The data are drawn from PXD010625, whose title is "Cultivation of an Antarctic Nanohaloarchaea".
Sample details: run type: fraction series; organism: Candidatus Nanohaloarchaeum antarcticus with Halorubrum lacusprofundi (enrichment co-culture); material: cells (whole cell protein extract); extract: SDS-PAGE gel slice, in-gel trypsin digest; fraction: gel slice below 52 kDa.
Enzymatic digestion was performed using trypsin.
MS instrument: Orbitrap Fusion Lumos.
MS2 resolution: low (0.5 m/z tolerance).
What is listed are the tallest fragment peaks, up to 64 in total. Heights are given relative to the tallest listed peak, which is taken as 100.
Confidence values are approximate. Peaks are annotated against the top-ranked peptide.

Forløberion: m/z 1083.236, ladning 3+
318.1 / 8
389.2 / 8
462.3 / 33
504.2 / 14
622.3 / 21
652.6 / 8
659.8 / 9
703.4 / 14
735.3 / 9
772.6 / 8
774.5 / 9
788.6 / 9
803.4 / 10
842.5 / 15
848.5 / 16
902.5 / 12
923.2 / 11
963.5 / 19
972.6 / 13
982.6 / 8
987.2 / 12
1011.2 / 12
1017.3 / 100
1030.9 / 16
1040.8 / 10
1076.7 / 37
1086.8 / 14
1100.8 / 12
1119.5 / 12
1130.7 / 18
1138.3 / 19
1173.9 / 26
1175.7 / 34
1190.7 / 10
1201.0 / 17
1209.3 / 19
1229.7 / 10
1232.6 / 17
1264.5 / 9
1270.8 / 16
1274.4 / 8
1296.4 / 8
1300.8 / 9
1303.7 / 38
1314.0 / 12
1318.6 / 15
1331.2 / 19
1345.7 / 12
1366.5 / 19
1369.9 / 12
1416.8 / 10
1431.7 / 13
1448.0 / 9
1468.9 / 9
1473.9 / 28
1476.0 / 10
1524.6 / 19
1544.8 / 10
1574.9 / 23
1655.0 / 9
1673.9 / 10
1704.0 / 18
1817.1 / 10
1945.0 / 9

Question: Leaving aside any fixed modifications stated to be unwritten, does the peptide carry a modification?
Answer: Yes, this peptide carries carbamidomethylation on C26.

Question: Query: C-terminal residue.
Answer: Lysine (K).

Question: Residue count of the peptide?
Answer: It has 30 residues.

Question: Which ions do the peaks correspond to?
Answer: y(4) = 462.3; y(5) +C[Carbamidomethyl] = 622.3; y(6) +I = 735.3; y(7) +L = 848.5; y(8) +D = 963.5; y(9) +I = 1076.7; y(10) +V = 1175.7; y(11) +K = 1303.7; y(11)++ = 652.6; y(12) +I = 1416.8; y(13) +G = 1473.9; y(14) +T = 1574.9; y(15) +E = 1704.0; y(16) +L = 1817.1; y(20)++ = 1138.3; y(21)++ +A = 1173.9; y(22)++ +A = 1209.3; y(24)++ +DQ = 1331.2; y(25)++ +A = 1366.5; y(26)++ +Y = 1448.0; y(28)++ +PG = 1524.6; y(28)+++ = 1017.3; y(29)+++ +A = 1040.8; b(7) = 703.4; b(9) +QA = 902.5; b(13) = 1318.6; b(13)++ = 659.8; b(14) +L = 1431.7; b(15) +L = 1544.8; b(16) +E = 1673.9; b(19) +TGI = 1945.0; b(21)++ +KV = 1086.8; b(25)++ = 1314.0; a(8) = 803.4; b(23)++ or y(22)-NH3++ = 1201.0

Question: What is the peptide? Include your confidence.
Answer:
1. KAPGYADQAASEELLETGIKVIDLIC[Carbamidomethyl]PFAK (secure, 99%)

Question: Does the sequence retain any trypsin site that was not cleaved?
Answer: The missed-cleavage count is 2, with no cut after K1 and K20.

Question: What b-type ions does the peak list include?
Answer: b7, b9, b13, b14, b15, b16, b19, b21 and b25.

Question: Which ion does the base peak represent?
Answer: That's y(28)+++ at m/z 1017.3, in other words the last 28 residues (PGYADQAASEELLETGIKVIDLICPFAK), charge 3+.